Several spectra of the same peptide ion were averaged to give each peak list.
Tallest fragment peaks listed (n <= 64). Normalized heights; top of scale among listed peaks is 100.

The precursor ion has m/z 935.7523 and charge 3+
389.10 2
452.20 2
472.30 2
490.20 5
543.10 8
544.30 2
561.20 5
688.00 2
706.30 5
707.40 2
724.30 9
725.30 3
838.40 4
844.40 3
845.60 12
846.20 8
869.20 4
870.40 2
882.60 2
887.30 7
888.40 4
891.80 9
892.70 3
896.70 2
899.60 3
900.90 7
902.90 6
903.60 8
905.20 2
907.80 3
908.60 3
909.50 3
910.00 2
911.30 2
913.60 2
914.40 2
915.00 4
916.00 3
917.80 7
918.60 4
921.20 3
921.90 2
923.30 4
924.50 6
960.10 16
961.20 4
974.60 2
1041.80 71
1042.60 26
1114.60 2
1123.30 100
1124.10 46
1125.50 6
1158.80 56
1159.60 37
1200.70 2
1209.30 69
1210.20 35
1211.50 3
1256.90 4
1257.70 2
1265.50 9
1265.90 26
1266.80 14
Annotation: y17^2 (1123.30) | y16^2 (1041.80) | y19^2 (1209.30) | y18^2 (1158.80) | y20^2 (1265.90) | y15^2 (960.10) | y13^2 (845.60) | b6 (724.30) | y21-H2O^3 or y21-NH3^3 (891.80) | b5-H2O (543.10) | b7 (887.30) | y14^2 (902.90) | b6-H2O (706.30) | b5 (561.20) | b4 (490.20) | b7+i (888.40) | b6+i (725.30) | y9 (1211.50) | b3 (389.10) | b6-H2O+i (707.40)
Potential peptides:
- DC[+57.0215]LTAYYNDPAFYEEC[+57.0215]KLEYLK	90%
Modifications: carbamidomethylation on C2 and carbamidomethylation on C16 | Formula: C127H181N27O41S2 | Calculated monoisotopic mass: 2804.2350 Da | Share of listed intensity explained: 59% | Order not shown by the fragments: D1-C2, P10-Y13, E14-K22

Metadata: The analysed material came from Rattus norvegicus. Dissociation method: CID. The fragment scans are low resolution (about ±0.5 m/z).